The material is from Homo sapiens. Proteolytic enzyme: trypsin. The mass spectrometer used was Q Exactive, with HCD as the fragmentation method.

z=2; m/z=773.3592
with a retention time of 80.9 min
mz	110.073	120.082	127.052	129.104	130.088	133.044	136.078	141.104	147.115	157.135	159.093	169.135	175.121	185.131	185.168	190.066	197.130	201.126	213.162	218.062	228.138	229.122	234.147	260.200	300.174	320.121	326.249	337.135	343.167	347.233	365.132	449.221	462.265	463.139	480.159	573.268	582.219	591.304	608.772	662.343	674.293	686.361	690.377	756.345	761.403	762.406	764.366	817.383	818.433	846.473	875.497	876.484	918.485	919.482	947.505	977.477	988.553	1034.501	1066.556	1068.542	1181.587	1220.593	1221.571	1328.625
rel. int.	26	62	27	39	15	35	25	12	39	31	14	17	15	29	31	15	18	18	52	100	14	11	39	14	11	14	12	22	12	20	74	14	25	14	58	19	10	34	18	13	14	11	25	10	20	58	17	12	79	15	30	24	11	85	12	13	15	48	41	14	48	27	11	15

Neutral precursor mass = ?
The value is 1544.704 Da, the product of (m/z − 1.00728) and 2.

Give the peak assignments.
ion	m/z
y1	147.115
y2	234.147
y3	347.233
y4	462.265
y5	591.304
y6	690.377
y7	761.403
y8	818.433
y9	919.482
y10	1066.556
y11	1181.587
b2	218.062
b3	365.132
b4	480.159
y1-H2O	129.104
y1-NH3	130.088
a1	133.044
a2	190.066
a3	337.135
internal IS	201.126
internal GAV	228.138
internal VE	229.122
immonium F	120.082

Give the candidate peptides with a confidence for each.
C(cam)GFDFTGAVEDISK
Estimated probability: 0.99

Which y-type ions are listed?
y1, y2, y3, y4, y5, y6, y7, y8, y9, y10 and y11.